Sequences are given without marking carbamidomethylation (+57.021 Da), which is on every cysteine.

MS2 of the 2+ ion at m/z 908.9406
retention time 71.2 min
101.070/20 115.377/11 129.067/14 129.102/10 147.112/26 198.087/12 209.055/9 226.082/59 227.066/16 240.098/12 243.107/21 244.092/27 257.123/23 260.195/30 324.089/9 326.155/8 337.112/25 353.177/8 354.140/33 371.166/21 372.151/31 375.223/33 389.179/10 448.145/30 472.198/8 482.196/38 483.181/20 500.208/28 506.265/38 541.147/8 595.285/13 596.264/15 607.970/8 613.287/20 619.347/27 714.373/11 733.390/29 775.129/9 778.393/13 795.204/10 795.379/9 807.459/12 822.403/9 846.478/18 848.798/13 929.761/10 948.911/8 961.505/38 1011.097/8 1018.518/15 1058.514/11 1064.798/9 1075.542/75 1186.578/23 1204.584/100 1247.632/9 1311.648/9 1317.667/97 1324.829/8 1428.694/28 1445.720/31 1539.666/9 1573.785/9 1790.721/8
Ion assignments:
m/z 147.11: y1
m/z 260.20: y2
m/z 375.22: y3
m/z 506.27: y4
m/z 619.35: y5
m/z 733.39: y6
m/z 846.48: y7
m/z 961.51: y8
m/z 1075.54: y9
m/z 1204.58: y10
m/z 1317.67: y11
m/z 1445.72: y12
m/z 1573.79: y13
m/z 244.09: b2
m/z 372.15: b3
m/z 500.21: b4
m/z 613.29: b5
m/z 129.10: y1-H2O
m/z 1058.51: y9-NH3
m/z 1186.58: y10-H2O
m/z 1428.69: y12-NH3
m/z 778.39: y13-H2O 2+
m/z 226.08: b2-H2O
m/z 227.07: b2-NH3
m/z 354.14: b3-H2O
m/z 482.20: b4-H2O
m/z 483.18: b4-NH3
m/z 595.29: b5-H2O
m/z 596.26: b5-NH3
m/z 1539.67: b13-H2O
m/z 243.11: internal-NQ
m/z 257.12: internal-QQ
m/z 371.17: internal-NQQ
m/z 101.07: imm. Q
Suggested sequence: (ac)-SNQQLENDLNLMDIK [0.99]
Elemental formula: C75H125N21O29S; Explained intensity: 76%; Bonds covered: 13 of 14; Order taken from the database: S1-N2

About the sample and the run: The sample comes from Homo sapiens. Enzyme used for proteolysis: trypsin. Dissociation method: HCD.